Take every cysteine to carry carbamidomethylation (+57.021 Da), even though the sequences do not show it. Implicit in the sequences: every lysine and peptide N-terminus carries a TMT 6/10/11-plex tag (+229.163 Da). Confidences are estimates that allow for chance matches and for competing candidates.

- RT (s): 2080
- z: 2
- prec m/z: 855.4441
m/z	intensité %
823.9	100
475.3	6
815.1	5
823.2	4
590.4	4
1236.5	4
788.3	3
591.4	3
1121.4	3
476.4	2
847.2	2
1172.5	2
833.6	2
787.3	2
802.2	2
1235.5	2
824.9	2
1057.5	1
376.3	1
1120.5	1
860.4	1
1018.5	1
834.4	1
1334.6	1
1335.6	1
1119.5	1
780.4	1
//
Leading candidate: M[+15.9949]NTTSAPGDDVK
Assignment confidence: 0.90
Formula: C65[13C]8H122N16[15N]2O26S
Theoretical neutral mass: 1708.8707 Da
Precursor mass error: +1.7 ppm
Share of listed intensity explained: 12%
Bonds covered: 4 of 11
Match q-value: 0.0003
Protein: Dedicator of cytokinesis protein 2 (DOCK2, Q92608)
Residues whose order the peaks leave open: M1-S5, A6-D9
Ions assigned:
m/z 376.3: y1
m/z 475.3: y2
m/z 590.4: y3
m/z 780.4: b5
m/z 847.2: p-NH3^2
m/z 1120.5: b9
m/z 1235.5: b10
m/z 1334.6: b11
m/z 1335.6: b11 13C

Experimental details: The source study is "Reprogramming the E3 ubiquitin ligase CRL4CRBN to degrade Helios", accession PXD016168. Biological source: Homo sapiens. Recorded for this sample: run type: fraction series; strain: Jurkat; material: cells; health: T-cell acute lymphoblastic leukemia cell line; time: 4 hours; tmt channels: vehicle (DMSO) x3, ALV1 1 µM, ALV2 1 µM; fraction: 5. Cleavage enzyme: trypsin. The peptide ions were fragmented by CID; the mass spectrometer was Orbitrap Fusion Lumos. The fragment scans are low resolution (about ±0.5 m/z).